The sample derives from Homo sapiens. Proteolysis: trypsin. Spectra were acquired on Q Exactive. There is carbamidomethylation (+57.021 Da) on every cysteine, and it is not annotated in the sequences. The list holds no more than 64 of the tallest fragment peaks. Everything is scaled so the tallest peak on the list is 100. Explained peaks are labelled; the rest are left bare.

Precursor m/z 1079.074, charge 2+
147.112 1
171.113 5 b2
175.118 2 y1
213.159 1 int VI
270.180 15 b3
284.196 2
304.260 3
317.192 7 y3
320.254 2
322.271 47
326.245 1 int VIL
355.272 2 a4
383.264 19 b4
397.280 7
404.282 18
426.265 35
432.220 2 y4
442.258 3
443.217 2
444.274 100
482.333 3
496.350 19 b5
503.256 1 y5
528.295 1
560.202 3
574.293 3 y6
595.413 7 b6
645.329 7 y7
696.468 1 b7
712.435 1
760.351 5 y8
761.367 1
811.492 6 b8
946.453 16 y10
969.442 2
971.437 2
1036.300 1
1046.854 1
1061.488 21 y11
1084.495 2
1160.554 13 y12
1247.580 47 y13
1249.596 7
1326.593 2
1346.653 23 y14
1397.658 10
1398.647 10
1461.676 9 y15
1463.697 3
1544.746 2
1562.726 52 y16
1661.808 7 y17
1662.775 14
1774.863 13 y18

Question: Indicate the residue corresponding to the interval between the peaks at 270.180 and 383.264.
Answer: For a gap of 113.084, the match is leucine or isoleucine (L/I), with residue mass 113.084.

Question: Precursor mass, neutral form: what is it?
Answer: 2156.133 Da = 2 × (m/z − 1.00728).

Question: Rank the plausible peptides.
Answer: AVVILVTDVSVDSVDAAADAAR
Posterior probability: 99%

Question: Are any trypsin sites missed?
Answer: Missed cleavages: none.

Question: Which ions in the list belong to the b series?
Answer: b2, b3, b4, b5, b6, b7 and b8.